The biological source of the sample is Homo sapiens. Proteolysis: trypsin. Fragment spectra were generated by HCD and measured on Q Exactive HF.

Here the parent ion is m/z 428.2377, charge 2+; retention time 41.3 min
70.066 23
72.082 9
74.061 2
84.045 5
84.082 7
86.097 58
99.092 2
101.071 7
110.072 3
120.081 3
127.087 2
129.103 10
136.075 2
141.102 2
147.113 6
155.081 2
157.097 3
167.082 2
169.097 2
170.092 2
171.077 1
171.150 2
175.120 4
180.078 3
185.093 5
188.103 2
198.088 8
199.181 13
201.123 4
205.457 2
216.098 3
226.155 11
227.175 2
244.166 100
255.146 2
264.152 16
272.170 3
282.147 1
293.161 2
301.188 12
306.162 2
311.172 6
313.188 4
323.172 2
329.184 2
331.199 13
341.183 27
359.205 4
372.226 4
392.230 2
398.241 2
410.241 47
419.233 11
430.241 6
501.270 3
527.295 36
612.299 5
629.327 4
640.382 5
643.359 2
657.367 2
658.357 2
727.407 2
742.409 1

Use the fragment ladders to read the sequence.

The neutral mass of the precursor (m/z 428.2377, 2+) is 854.461 Da.

In the y series, reading runs from the C-terminus and begins at water plus a proton (19.018):
y1 175.120: +156.102 = R
y2 272.170: +97.050 = P
y3 359.205: +87.035 = S
y4 430.241: +71.036 = A
y5 527.295: +97.054 = P
y6 640.382: +113.087 = L/I
y7 727.407: +87.025 = S
Remainder from the last y ion to MH+: 128.06 = Q

Reading from the N-terminal end, the b series starts at a proton (1.007):
b2 216.098: +215.091 = a gap consistent with N + T, or Q + S
b3 329.184: +113.086 = L/I

Match = QSLPASPR, mass (calc.) = 854.461 Da. Telling L from I takes more than these masses.

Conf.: 99%
Fragment annotation: 86.10 = imm(L/I) | 527.30 = y5 | 70.07 = imm(P) | 264.15 = y5^2+ | 301.19 = a3 | 419.23 = precursor-H2O^2+ | 198.09 = b2-H2O | 101.07 = a1 | 430.24 = y4 | 311.17 = b3-H2O | 84.05 = imm(Q-NH3) | 640.38 = y6 | 175.12 = y1 | 359.21 = y3 | 216.10 = b2 | 272.17 = y2 | 255.15 = y2-NH3 | 329.18 = b3 | 727.41 = y7 | 188.10 = a2